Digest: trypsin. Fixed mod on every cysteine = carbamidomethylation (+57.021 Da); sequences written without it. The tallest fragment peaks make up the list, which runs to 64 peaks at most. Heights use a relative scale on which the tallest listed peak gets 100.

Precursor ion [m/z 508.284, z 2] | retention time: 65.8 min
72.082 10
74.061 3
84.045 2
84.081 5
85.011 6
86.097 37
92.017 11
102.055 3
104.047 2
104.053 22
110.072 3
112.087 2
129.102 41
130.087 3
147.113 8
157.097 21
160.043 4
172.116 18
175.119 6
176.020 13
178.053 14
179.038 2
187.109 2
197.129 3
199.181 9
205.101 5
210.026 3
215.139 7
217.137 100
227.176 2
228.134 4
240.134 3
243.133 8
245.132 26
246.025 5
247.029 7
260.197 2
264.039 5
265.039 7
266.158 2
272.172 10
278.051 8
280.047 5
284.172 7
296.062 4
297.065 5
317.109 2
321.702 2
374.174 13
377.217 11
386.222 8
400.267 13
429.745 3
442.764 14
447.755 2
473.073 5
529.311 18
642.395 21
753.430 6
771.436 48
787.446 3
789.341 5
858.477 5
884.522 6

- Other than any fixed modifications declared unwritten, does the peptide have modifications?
  None to report.

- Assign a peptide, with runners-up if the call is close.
  1. MIEIEKPR, 0.99

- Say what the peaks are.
  imm E-H2O 84.05
imm K-NH3 84.08
imm L/I 86.10
imm E 102.06
imm M 104.05
imm R-NH3 112.09
y1 175.12
IE-CO internal 215.14
a2 217.14
IE internal 243.13
b2 245.13
y2 272.17
y5++ 321.70
b3 374.17
y6-H2O++ 377.22
y6++ 386.22
y3 400.27
y7++ 442.76
y4 529.31
y5 642.40
y6-H2O 753.43
y6 771.44
y7 884.52

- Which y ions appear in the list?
  y1, y2, y3, y4, y5, y6 and y7.

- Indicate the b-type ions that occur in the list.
  b2 and b3.

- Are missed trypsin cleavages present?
  No missed sites.